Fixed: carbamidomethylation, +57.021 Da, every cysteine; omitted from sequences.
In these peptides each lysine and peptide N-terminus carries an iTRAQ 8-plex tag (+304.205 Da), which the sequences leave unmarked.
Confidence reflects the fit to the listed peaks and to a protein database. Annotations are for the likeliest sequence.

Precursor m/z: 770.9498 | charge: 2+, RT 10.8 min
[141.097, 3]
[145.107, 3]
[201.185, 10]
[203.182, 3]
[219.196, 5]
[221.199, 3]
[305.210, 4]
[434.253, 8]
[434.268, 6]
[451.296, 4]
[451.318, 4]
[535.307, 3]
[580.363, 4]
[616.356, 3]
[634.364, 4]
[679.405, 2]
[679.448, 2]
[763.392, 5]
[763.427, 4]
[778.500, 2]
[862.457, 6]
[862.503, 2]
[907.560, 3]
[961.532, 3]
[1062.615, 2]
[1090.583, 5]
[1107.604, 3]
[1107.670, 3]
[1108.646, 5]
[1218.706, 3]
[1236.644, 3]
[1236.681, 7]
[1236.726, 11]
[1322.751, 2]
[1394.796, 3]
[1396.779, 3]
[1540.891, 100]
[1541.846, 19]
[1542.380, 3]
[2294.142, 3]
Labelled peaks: y1 (451.318) | y2 (580.363) | y4 (778.500) | y7 (1107.670) | b1 (434.253) | b2 (535.307) | b3 (634.364) | b4 (763.427) | b6 (961.532) | b7 (1090.583) | b3-H2O (616.356)
Candidate: ETVEVVEK, probability 0.99
PTMs: only the fixed ones
Formula: C54[13C]14H117N15[15N]2O22
Bond coverage: 6 of 7
Residues the ladder does not order: none

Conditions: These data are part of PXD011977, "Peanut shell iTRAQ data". The biological material was derived from Arachis hypogaea. Sample conditions: run type: fraction series; material: shell; extract: high-pH reversed-phase peptide fraction; itraq channels: mixed treatment conditions. The digesting enzyme was trypsin. Instrument of acquisition: TripleTOF 5600.